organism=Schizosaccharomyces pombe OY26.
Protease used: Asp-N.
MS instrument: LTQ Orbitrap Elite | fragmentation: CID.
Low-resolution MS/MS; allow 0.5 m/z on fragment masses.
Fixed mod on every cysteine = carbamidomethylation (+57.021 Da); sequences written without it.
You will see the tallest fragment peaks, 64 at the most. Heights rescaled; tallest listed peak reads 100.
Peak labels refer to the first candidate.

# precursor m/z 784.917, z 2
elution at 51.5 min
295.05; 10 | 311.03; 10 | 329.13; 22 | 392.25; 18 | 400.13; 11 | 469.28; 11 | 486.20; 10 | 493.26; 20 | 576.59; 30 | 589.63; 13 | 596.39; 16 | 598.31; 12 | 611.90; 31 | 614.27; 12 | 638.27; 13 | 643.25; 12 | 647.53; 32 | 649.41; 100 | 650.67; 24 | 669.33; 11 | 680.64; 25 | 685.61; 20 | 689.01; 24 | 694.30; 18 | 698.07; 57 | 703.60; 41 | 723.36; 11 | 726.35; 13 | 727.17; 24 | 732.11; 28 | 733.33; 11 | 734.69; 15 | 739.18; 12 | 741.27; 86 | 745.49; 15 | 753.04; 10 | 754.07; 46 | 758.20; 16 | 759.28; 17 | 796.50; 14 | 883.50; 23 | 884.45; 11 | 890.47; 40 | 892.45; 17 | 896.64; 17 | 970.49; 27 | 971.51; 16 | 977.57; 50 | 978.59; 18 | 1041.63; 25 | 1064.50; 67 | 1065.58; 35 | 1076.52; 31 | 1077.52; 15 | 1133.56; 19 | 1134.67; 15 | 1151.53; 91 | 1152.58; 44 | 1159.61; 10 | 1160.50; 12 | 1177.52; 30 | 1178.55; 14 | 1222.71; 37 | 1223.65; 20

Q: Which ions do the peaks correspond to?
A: y2 +LY at 295.05, y3 +P at 392.25, y4 +T at 493.26, y5 +R at 649.41, y7 +LK at 890.47, y8 +S at 977.57, y9 +S at 1064.50, y10 +S at 1151.53, y10++ at 576.59, y11 +A at 1222.71, y11++ at 611.90, y12++ +A at 647.53, y13++ +T at 698.07, y14++ +S at 741.27, b11 at 1076.52, b12 +T at 1177.52, y10-H2O at 1133.56, b4-H2O at 329.13, b5-H2O at 400.13, b12-H2O at 1159.61, b12-NH3 at 1160.50, a10 at 892.45, y8 iso1 at 978.59, y9 iso1 at 1065.58, b11 iso1 at 1077.52, y10-H2O iso1 at 1134.67, y10 iso1 at 1152.58, b12 iso1 at 1178.55, y11 iso1 at 1223.65

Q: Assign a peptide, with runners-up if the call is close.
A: SSTAASSSLKRTPLY - 0.99